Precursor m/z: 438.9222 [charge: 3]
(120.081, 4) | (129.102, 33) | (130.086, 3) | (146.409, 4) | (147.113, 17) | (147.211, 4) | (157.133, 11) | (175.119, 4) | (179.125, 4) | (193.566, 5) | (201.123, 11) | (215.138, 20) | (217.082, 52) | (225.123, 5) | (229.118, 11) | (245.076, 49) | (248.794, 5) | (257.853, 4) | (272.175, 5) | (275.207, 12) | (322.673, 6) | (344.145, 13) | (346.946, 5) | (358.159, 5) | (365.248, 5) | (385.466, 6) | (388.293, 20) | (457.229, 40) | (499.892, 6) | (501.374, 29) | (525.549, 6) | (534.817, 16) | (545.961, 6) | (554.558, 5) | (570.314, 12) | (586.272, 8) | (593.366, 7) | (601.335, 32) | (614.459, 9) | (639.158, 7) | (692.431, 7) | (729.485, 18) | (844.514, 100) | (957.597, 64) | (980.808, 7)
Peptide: IDEIDDIILKK
Assignment confidence: almost certain
Modifications: none
Molecular formula: C59H103N13O20
Monoisotopic mass: 1313.7442 Da
Explained intensity: 78%
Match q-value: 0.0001
Order not fixed by the main ion series: none
Assignments: y7 at 844.514 | y8 at 957.597 | internal DE-CO at 217.082 | internal DE at 245.076 | internal IDDI at 457.229 | y1-H2O at 129.102 | y10²⁺ at 601.335 | y4 at 501.374 | y3 at 388.293 | y6 at 729.485 | y1 at 147.113 | y9-H2O²⁺ at 534.817 | internal IDD at 344.145 | y2 at 275.207 | a2 at 201.123 | b2 at 229.118 | y5 at 614.459 | b5 at 586.272 | b3 at 358.159 | y6²⁺ at 365.248 | y1-NH3 at 130.086

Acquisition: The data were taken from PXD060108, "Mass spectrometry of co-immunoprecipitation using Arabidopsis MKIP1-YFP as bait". The sample originates from Arabidopsis thaliana. Recorded for this sample: strain: Col-0; extract: anti-YFP co-immunoprecipitate. The protease used was trypsin. Data were collected on Q Exactive. The peak lists were processed by MaxQuant, which moves fragments of known charge to their 1+ m/z.